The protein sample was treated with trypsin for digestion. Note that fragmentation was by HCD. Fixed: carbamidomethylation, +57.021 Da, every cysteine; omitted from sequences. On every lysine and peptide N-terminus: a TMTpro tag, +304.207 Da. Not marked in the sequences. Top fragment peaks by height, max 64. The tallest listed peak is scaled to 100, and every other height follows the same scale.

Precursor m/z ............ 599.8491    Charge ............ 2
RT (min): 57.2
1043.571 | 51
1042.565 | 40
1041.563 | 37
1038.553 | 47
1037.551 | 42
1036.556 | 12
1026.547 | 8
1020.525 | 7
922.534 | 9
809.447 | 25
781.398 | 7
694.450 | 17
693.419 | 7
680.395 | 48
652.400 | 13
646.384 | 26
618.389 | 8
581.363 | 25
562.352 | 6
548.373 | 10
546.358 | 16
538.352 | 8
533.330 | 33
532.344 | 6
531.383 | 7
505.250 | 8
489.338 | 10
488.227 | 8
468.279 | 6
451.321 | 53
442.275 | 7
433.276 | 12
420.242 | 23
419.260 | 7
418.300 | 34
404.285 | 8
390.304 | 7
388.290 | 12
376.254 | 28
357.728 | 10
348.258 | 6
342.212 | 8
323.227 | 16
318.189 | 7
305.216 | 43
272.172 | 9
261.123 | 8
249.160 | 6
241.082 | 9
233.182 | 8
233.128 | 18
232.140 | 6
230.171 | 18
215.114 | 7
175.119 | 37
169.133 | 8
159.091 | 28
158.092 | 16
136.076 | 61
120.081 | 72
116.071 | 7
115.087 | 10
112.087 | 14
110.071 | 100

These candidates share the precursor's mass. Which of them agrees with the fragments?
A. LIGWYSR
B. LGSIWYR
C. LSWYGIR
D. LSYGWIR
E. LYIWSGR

Answer: E
The number of matched b and y ions is 4 for A, 4 for B, 3 for C, 3 for D and 7 for E.

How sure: strong
Ions assigned:
| m/z | ion |
|---|---|
| 112.087 | immonium R-NH3 |
| 136.076 | immonium Y |
| 158.092 | y1-NH3 |
| 159.091 | immonium W |
| 175.119 | y1 |
| 215.114 | y2-NH3 |
| 232.140 | y2 |
| 305.216 | tag ion |
| 390.304 | a1 |
| 418.300 | b1 |
| 488.227 | y4-NH3 |
| 505.250 | y4 |
| 581.363 | b2 |
| 694.450 | b3 |
| 781.398 | y6 |